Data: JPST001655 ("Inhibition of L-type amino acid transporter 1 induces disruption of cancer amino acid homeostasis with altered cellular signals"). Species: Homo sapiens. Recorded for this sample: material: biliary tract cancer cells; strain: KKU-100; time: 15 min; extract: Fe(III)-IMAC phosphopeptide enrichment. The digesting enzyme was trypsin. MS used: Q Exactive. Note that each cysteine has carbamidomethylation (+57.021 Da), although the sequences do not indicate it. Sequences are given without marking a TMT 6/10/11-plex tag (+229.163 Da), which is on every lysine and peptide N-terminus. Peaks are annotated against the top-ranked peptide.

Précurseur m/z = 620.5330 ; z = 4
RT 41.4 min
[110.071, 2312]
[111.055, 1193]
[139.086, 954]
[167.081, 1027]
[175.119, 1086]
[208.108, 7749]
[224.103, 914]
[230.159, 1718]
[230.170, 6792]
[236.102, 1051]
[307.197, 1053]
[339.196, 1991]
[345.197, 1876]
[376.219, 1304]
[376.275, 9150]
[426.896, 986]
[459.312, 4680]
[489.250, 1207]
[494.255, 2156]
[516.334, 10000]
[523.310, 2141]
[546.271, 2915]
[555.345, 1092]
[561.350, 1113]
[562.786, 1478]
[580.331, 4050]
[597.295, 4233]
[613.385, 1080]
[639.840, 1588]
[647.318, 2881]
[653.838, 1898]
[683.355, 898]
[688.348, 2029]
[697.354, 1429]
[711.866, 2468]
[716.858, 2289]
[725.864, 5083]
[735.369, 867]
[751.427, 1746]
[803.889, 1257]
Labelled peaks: 376.28 (y1 +K) | 523.31 (y2 +M(ox)) | 580.33 (y3 +G) | 339.20 (y4^2 +P) | 345.20 (b1 +D) | 489.25 (b3 +GS) | 546.27 (b4 +G) | 647.32 (b5 +T) | 494.26 (b8^2 +PSR) | 562.79 (b9^2 +H) | 459.31 (y2-CH4SO) | 516.33 (y3-CH4SO) | 613.39 (y4-CH4SO) | 307.20 (y4-CH4SO^2) | 597.30 (b10-H3PO4^2) | 653.84 (b11-H3PO4^2) | 697.35 (b12-H3PO4^2) | 725.86 (b13-H3PO4^2) | 110.07 (immonium H) | 230.17 (cleaved tag)
Sequence: DGSGTPSRHS(ph)LSGSS(ph)PGM(ox)K
Conf.: 80%
Competing matches: DGSGTPSRHS(ph)LSGS(ph)SPGM(ox)K (confidence 10%)
Too few site-determining ions to place the modification firmly.
From protein: Serine/arginine repetitive matrix protein 2 (SRRM2, Q9UQ35); Organism: Homo sapiens; Precursor neutral mass: 2478.103 Da